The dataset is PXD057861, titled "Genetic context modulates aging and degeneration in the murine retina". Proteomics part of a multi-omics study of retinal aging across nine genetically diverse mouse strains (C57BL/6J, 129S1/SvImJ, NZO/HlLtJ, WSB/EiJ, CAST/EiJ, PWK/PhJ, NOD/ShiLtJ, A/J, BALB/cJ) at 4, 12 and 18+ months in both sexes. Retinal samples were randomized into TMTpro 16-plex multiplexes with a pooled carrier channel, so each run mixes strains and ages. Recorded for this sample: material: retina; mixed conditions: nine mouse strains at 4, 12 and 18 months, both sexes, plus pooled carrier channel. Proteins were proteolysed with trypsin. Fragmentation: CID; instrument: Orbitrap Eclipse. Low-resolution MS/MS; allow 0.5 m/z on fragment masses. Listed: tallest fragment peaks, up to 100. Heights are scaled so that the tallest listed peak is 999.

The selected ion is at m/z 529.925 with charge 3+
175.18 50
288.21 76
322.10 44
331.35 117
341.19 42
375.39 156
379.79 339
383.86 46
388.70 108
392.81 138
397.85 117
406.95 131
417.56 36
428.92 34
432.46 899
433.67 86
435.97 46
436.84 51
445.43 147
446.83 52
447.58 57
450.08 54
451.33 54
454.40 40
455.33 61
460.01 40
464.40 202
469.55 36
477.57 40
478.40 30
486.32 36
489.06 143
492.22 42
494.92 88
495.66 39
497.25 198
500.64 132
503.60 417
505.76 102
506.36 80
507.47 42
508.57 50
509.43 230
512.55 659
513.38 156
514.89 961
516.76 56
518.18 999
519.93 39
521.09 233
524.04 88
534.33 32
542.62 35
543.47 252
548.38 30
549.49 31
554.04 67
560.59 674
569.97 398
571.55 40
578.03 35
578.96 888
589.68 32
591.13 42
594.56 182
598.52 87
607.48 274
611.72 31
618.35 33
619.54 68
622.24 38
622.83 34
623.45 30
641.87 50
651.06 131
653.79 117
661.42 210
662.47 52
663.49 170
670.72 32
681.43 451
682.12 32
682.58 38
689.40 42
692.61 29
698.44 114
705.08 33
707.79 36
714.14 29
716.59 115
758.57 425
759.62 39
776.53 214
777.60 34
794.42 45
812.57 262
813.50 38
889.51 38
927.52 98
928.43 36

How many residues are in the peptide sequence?
13 residues.

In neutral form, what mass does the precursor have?
That works out to 1586.753 Da: (m/z − 1.00728) × 3.

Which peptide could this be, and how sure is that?
[+304.2071]-SSDSMDTGAGSIR (prob. 99%)

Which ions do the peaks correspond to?
375.39 y3; 432.46 y4; 503.60 y5; 560.59 y6; 661.42 y7; 331.35 y7++; 776.53 y8; 388.70 y8++; 594.56 b3; 681.43 b4; 812.57 b5; 927.52 b6; 464.40 b6++; 514.89 b7++; 578.96 b9++; 607.48 b10++; 651.06 b11++; 489.06 y10-H2O++; 663.49 b4-H2O; 569.97 b9-H2O++; 543.47 b8++ or y6-NH3; 662.47 y7 isotope; 777.60 y8 isotope; 813.50 b5 isotope; 928.43 b6 isotope

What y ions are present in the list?
y3, y4, y5, y6, y7 and y8.

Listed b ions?
b3, b4, b5, b6, b7, b9, b10 and b11.

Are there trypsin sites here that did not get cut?
None were missed.